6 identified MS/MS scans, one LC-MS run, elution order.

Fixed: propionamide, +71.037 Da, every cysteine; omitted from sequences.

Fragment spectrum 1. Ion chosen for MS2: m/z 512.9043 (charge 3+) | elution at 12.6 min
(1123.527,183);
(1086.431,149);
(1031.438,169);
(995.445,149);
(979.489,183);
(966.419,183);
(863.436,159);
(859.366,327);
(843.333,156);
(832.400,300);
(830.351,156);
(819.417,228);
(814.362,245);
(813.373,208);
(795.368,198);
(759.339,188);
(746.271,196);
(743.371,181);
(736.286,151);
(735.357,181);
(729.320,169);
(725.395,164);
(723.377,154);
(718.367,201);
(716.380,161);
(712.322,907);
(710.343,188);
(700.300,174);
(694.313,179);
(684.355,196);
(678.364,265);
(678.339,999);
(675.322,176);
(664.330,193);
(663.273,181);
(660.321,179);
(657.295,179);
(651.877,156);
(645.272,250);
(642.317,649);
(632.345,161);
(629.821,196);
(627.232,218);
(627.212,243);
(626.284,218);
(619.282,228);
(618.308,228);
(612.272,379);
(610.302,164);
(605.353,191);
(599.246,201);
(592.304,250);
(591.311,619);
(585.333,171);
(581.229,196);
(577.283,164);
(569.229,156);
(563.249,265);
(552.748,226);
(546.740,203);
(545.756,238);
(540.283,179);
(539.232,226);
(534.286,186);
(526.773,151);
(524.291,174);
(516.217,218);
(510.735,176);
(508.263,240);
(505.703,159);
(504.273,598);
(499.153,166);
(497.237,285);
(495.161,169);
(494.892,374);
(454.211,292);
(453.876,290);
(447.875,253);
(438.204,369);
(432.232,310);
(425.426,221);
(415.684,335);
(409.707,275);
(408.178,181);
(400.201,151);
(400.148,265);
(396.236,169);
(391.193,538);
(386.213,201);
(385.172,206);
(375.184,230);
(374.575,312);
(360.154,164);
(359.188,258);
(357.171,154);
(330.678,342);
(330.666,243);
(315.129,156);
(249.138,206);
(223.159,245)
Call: IHTTSDGM[Oxidation]SSISER
Estimated confidence: 90%
Elemental formula: C60H101N19O26S; Error: +1.6 ppm; Intensity explained: 22%; Bond coverage: 6 of 13; Protein's organism: Homo sapiens; Neutral mass: 1535.691 Da
Fragment ions: 678.339 is y6, 712.322 is b7, 591.311 is y5, 504.273 is y4, 391.193 is y3, 859.366 is b8, 223.159 is a2, 330.666 is y6-H2O²⁺, 375.184 is internal SSIS, 795.368 is b8-CH4SO, 540.283 is b5, 660.321 is y6-H2O, 694.313 is b7-H2O

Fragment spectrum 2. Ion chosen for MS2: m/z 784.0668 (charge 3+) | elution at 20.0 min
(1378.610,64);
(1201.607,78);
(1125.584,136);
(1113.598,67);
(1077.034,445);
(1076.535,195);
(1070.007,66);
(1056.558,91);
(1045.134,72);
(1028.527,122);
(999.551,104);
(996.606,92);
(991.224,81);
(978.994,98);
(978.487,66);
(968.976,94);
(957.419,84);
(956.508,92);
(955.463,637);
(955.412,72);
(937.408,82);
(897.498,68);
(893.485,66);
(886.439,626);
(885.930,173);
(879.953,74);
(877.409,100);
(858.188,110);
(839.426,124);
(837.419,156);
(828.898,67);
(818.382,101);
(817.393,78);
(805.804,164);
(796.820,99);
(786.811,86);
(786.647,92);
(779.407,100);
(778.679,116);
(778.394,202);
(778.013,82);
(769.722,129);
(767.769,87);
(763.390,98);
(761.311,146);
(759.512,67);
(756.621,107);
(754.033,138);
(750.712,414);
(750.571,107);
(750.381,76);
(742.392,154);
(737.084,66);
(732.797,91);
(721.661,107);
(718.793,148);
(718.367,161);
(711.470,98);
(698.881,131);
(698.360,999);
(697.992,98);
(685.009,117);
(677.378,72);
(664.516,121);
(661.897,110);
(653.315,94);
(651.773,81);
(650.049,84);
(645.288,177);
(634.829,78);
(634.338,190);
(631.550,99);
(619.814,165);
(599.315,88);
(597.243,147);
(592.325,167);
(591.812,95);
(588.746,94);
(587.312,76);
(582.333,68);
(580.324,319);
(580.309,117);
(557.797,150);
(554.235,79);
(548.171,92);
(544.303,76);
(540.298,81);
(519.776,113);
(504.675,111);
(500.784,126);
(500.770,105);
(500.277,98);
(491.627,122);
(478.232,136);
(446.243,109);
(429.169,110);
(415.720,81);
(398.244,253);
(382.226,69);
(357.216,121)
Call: TPPQRPPPQGGPGQPQGM[Oxidation]QPPGK
Estimated confidence: 90%
Elemental formula: C101H160N32O31S; Error: +5.9 ppm; Intensity explained: 35%; Bond coverage: 11 of 22; Protein's organism: Homo sapiens; Neutral mass: 2349.179 Da
Fragment ions: 698.360 is b14²⁺, 955.463 is y9, 1077.034 is y21²⁺ isotope, 580.324 is b5, 398.244 is y4, 778.394 is precursor-NH3³⁺, 1076.535 is y21²⁺, 634.338 is b13²⁺, 885.930 is y18²⁺, 837.419 is y17²⁺, 478.232 is y9²⁺, 839.426 is b17²⁺, 519.776 is b10-H2O²⁺, 446.243 is y9-CH4SO²⁺, 999.551 is b9, 877.409 is y18-NH3²⁺, 500.277 is b9²⁺, 1056.558 is b10, 750.381 is y22³⁺, 677.378 is b6, 828.898 is y17-NH3²⁺, 1113.598 is b11

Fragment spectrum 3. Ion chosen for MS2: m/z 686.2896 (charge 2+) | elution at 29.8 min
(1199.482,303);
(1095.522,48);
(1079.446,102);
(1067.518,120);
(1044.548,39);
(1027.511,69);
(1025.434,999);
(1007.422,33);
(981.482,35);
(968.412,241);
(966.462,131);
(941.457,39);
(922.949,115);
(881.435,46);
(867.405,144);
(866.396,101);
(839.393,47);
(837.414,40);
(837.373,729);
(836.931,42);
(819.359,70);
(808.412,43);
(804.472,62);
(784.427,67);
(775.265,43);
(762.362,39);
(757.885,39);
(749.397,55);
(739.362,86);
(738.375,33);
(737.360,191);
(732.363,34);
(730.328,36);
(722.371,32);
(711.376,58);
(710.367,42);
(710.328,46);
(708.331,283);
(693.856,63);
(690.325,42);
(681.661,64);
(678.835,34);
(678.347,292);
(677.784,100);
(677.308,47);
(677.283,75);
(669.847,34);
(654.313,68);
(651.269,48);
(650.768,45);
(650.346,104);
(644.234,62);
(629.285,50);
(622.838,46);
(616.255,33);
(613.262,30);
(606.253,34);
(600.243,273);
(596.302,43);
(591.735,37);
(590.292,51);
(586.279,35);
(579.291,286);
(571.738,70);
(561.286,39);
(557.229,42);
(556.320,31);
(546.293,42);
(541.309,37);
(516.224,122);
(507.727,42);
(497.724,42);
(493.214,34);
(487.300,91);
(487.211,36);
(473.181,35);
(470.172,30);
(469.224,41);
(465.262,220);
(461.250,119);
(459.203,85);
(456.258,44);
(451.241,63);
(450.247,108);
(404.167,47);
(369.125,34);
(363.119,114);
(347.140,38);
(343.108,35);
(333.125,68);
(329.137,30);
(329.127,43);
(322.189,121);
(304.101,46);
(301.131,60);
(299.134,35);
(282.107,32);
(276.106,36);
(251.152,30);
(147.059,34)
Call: ATCGMEEEQFR
Estimated confidence: 99%
Elemental formula: C55H86N16O21S2; Error: +3.8 ppm; Intensity explained: 45%; Bond coverage: 9 of 10; Protein's organism: Homo sapiens; Neutral mass: 1370.565 Da
Fragment ions: 1025.434 is y8, 837.373 is y6, 1199.482 is y9, 579.291 is y4, 708.331 is y5, 600.243 is y9²⁺, 968.412 is y7, 322.189 is y2, 450.247 is y3, 677.784 is precursor-NH3²⁺, 677.283 is precursor-H2O²⁺, 819.359 is y6-H2O, 333.125 is internal TCG, 651.269 is y10²⁺ isotope, 650.768 is y10²⁺, 775.265 is b7-H2O, 329.127 is b3-H2O, 690.325 is y5-H2O, 561.286 is y4-H2O, 347.140 is b3, 591.735 is y9-NH3²⁺, 1007.422 is y8-H2O
Another precursor seems to contribute: ECTVEFEGQTR (2+, m/z 685.31): 461.250 is y4, 590.292 is y5, 737.360 is y6, 866.396 is y7

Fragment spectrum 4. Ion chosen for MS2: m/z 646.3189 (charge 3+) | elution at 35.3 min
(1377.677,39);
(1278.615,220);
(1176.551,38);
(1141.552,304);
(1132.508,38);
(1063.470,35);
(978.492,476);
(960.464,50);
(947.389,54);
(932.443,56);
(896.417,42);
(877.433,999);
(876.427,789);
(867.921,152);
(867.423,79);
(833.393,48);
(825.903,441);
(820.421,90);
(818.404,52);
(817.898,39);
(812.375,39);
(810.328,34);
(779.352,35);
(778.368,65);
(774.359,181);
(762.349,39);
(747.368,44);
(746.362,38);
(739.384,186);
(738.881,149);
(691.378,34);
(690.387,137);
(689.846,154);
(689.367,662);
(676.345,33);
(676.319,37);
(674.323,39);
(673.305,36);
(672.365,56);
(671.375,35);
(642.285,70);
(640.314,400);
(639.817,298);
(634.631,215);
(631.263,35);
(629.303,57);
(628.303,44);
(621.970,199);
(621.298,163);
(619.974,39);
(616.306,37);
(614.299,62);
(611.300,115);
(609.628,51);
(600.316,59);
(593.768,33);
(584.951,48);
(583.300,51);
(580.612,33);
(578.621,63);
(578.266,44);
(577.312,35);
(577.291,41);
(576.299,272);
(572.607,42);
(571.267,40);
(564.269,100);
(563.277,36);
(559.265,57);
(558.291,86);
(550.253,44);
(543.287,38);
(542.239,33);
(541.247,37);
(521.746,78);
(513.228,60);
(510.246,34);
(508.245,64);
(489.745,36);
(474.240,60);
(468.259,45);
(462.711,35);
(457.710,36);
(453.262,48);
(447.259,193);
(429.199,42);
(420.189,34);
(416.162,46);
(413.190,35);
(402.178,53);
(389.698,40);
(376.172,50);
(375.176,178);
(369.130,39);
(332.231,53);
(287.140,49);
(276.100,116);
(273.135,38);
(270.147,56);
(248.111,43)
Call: GQTCVVHYTGMLEDGKK
Estimated confidence: 99%
Elemental formula: C82H133N23O27S2; Error: +8.6 ppm; Intensity explained: 57%; Bond coverage: 12 of 16; Protein's organism: Homo sapiens; Neutral mass: 1935.935 Da
Fragment ions: 877.433 is y8, 876.427 is y15²⁺, 978.492 is y9, 825.903 is y14²⁺, 640.314 is precursor-H2O³⁺, 1141.552 is y10, 639.817 is y11²⁺, 576.299 is y5, 1278.615 is y11, 447.259 is y4, 739.384 is y13²⁺ isotope, 867.921 is y15-NH3²⁺, 738.881 is y13²⁺, 276.100 is internal TC, 820.421 is y7, 558.291 is y5-H2O, 867.423 is y15-H2O²⁺, 521.746 is b9-H2O²⁺, 642.285 is b6-NH3, 778.368 is b7-H2O, 474.240 is internal TCVV, 559.265 is b10²⁺, 672.365 is y6-NH3, 332.231 is y3, 402.178 is internal HYT, 960.464 is y9-H2O, 287.140 is b3, 550.253 is b10-H2O²⁺, 1377.677 is y12, 489.745 is y9²⁺, 671.375 is y6-H2O, 779.352 is b7-NH3, 510.246 is internal CVVH, 542.239 is b5-H2O

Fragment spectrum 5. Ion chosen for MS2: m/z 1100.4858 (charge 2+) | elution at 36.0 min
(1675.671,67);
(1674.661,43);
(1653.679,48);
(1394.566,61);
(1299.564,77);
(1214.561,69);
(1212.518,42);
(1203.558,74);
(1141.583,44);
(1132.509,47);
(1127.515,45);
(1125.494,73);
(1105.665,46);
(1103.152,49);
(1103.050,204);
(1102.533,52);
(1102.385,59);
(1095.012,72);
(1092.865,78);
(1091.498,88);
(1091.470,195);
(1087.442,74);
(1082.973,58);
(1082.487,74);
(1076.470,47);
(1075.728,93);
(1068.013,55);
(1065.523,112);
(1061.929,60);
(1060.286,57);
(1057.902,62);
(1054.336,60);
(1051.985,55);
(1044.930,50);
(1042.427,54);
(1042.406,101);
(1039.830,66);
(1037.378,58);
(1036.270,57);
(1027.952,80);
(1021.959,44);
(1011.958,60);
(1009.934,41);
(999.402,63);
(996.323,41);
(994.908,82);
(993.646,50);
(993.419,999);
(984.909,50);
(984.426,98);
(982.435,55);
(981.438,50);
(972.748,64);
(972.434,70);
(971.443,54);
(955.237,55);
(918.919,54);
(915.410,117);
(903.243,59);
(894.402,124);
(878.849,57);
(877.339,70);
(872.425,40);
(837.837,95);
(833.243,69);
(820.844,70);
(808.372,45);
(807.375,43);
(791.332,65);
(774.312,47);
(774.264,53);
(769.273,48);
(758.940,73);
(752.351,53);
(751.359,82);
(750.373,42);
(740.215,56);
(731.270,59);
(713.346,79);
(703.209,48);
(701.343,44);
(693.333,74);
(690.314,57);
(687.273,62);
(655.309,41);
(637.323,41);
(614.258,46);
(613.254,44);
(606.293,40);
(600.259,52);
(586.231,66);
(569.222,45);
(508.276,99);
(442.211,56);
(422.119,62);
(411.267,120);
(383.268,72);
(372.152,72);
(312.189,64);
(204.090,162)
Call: LTPVDCGGSSSGSSSGGSGTWSR
Estimated confidence: 99%
Elemental formula: C87H138N28O37S; Error: +3.3 ppm; Intensity explained: 33%; Bond coverage: 13 of 22; Protein's organism: Homo sapiens; Neutral mass: 2198.957 Da
Fragment ions: 993.419 is y21²⁺, 1091.470 is precursor-H2O²⁺, 894.402 is y9, 411.267 is b4, 508.276 is b5-H2O, 984.426 is y21-H2O²⁺, 837.837 is y18²⁺, 1299.564 is y14, 693.333 is y6, 1125.494 is y12, 383.268 is a4, 1675.671 is y18 isotope, 312.189 is b3, 982.435 is y10 isotope, 981.438 is y10, 984.909 is y21-NH3²⁺, 1132.509 is b12, 807.375 is y8, 1674.661 is y18, 1212.518 is y13, 606.293 is y5

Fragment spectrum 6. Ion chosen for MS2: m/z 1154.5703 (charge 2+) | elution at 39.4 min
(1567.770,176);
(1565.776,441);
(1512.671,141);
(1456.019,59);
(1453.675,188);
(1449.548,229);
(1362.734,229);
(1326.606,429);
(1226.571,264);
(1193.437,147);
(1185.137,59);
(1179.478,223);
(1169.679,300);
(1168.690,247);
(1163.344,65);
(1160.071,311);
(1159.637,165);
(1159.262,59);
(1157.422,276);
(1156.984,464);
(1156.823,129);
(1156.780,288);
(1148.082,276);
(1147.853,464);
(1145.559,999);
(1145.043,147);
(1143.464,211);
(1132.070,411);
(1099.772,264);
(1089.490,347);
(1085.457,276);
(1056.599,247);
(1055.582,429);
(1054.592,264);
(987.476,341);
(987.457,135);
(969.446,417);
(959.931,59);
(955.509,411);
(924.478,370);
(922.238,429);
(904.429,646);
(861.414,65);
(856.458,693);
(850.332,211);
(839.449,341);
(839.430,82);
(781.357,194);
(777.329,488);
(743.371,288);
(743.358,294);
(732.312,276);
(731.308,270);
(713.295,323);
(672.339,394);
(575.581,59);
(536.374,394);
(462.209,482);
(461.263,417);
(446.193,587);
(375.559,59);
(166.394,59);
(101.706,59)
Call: SGYHQSASEHGLVVIAPDTSPR
Estimated confidence: 90%
Elemental formula: C99H154N30O34; Error: +0.7 ppm; Intensity explained: 23%; Bond coverage: 6 of 21; Protein's organism: Homo sapiens; Neutral mass: 2307.126 Da
Fragment ions: 1145.559 is precursor-H2O²⁺, 856.458 is y8, 1565.776 is b15, 955.509 is y9, 672.339 is y6, 713.295 is b7-H2O, 743.371 is y7, 731.308 is b7, 1054.592 is y10, 839.430 is y8-NH3

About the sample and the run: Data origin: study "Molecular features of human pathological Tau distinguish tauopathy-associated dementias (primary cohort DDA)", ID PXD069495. Material from Homo sapiens was analysed. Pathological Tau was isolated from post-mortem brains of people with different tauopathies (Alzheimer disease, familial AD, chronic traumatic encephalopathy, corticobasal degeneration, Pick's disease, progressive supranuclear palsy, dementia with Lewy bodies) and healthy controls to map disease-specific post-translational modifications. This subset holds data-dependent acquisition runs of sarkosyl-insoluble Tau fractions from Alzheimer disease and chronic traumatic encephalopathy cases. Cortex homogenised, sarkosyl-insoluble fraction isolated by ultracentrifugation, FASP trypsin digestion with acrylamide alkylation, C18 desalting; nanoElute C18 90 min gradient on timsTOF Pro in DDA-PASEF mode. The sample: material: cerebral cortex; clinical group: chronic traumatic encephalopathy; extract: sarkosyl-insoluble fraction. Digestion was done with trypsin. The mass spectrometer used for acquisition was timsTOF Pro.